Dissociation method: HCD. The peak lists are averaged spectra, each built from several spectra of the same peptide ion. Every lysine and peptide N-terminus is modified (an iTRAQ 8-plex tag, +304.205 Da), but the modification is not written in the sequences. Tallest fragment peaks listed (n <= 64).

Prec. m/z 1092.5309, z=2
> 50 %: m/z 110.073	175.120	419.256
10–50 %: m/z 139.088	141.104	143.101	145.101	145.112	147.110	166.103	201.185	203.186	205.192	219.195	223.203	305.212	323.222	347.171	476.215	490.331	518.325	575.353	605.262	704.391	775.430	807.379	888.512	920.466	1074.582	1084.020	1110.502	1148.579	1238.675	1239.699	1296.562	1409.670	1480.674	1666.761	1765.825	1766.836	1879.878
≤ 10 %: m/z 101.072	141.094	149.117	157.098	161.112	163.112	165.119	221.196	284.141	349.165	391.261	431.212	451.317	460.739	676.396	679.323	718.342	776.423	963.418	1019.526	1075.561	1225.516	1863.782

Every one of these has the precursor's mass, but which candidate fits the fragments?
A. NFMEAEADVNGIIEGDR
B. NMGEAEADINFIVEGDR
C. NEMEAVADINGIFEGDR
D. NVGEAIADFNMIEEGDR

D
Number of matched b and y ions: 5 for A, 6 for B, 6 for C and 20 for D.

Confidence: very high, 99%
What each peak is:
y1+	175.120
y3+	347.171
y4+	476.215
y5+	605.262
y6+	718.342
y8+	963.418
y9+	1110.502
y10+	1225.516
y11+	1296.562
y12+	1409.670
y13+	1480.674
y15+	1666.761
y16+	1765.825
b1+	419.256
b2+	518.325
b3+	575.353
b4+	704.391
b5+	775.430
b6+	888.512
b8+	1074.582
a1+	391.261
a2+	490.331
a4+	676.396
precursor-NH3++	1084.020
internal VG	157.098
tag ion	305.212
b5+ isotope	776.423
y16+ isotope	1766.836